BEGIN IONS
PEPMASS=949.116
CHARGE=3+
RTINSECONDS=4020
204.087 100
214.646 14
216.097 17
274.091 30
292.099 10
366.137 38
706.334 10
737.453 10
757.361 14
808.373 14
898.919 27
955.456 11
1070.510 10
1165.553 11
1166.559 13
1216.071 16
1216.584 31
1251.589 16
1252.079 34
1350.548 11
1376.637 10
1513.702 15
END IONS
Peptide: SGAQATW[+3.9949]TELPWPHEKVDGALC[+57.0215]MEK 0.40
Neutral mass: 2844.326 Da
Marked peaks: b3 = 216.097 | y13++ = 757.361 | y7 = 808.373 | y15++ = 898.919 | y16++ = 955.456 | y18++ = 1070.510 | y19++ = 1165.553 | y20++ = 1216.071 | y21++ = 1251.589 | y13 = 1513.702

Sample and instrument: The biological material was derived from Homo sapiens. Plasma depleted of six abundant proteins (Hu6 affinity cartridge), short SDS-PAGE migration, single band excised, trypsin digestion, label-free LC-MS/MS on Q Exactive HF. Digestion was done with trypsin. Tandem mass spectra were obtained on Q Exactive HF.